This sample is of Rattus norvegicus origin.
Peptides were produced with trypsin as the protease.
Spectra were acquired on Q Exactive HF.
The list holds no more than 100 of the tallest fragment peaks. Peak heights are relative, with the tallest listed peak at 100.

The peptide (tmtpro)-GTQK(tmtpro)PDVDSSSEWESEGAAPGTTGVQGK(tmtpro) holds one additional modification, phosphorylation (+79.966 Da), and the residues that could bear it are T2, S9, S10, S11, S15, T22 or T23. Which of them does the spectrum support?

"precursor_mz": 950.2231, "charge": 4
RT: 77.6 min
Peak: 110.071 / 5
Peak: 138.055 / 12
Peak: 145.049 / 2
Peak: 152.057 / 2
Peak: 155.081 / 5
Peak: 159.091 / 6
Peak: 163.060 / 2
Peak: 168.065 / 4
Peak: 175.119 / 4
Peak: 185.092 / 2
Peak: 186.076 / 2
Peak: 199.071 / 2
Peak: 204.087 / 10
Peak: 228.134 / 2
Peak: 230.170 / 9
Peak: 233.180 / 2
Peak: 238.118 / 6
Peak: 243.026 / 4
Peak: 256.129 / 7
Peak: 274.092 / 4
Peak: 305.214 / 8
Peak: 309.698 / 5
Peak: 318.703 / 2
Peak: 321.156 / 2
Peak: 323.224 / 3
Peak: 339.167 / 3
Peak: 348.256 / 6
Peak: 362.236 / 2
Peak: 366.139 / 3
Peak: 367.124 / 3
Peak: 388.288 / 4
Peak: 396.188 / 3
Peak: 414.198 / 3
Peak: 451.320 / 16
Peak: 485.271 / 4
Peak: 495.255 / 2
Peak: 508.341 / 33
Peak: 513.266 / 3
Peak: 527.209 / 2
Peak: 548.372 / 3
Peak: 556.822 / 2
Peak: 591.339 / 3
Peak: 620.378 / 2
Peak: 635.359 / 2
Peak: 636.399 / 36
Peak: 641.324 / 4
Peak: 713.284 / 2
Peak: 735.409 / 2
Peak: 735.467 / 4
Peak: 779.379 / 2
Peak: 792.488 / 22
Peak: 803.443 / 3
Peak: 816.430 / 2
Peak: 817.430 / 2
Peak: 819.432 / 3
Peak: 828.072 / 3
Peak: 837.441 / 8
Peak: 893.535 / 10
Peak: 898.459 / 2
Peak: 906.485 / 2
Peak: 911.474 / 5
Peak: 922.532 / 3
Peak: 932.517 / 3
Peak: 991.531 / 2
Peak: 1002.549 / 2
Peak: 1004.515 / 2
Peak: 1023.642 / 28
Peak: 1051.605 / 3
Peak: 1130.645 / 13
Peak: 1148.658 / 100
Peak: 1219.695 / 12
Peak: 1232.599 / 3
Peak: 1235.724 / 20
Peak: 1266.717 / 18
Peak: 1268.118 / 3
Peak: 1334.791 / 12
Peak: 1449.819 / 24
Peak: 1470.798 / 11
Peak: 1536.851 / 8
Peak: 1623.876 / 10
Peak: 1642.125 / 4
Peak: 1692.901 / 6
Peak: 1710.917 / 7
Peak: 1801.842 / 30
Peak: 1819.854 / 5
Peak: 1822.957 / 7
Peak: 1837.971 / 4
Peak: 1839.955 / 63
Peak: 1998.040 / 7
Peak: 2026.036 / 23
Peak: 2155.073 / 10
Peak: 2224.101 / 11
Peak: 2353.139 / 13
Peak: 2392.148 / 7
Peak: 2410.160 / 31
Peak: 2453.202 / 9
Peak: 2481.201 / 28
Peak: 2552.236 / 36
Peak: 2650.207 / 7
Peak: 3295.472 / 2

With the modification at S15, the peptide reads (tmtpro)-GTQK(tmtpro)PDVDSSSEWES(ph)EGAAPGTTGVQGK(tmtpro). Agreement with b12 at 1839.955, b13 at 2026.036 and b14 at 2155.073 is found for S15 but not for S11. A fit to b12 at 1839.955, b13 at 2026.036 and b14 at 2155.073 is obtained with S15 and not with S10. The site that agrees with b12 at 1839.955, b13 at 2026.036 and b14 at 2155.073 is S15 and not S9.

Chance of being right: 0.98
Annotation: 155.081 (int. PG) | 159.091 (immonium W) | 228.134 (int. VQ) | 238.118 (int. PGT-H2O) | 256.129 (int. PGT) | 305.214 (cleaved tag) | 318.703 (y3 2+) | 362.236 (b1) | 414.198 (int. PGTTG) | 451.320 (y1) | 508.341 (y2) | 513.266 (int. PGTTGV) | 591.339 (b3) | 636.399 (y3) | 735.467 (y4) | 792.488 (y5) | 803.443 (b10-H2O 2+) | 893.535 (y6) | 911.474 (b12-H2O 2+) | 1004.515 (b13-H2O 2+) | 1023.642 (b4) | 1051.605 (y8) | 1130.645 (y9-H2O) | 1148.658 (y9) | 1219.695 (y10) | 1235.724 (b6) | 1334.791 (b7) | 1449.819 (b8) | 1536.851 (b9) | 1623.876 (b10) | 1692.901 (b11-H2O) | 1710.917 (b11) | 1839.955 (b12) | 1998.040 (a13) | 2026.036 (b13) | 2155.073 (b14) | 2224.101 (b15-H3PO4) | 2353.139 (b16-H3PO4) | 2410.160 (b17-H3PO4) | 2481.201 (b18-H3PO4) | 2552.236 (b19-H3PO4) | 2650.207 (b19)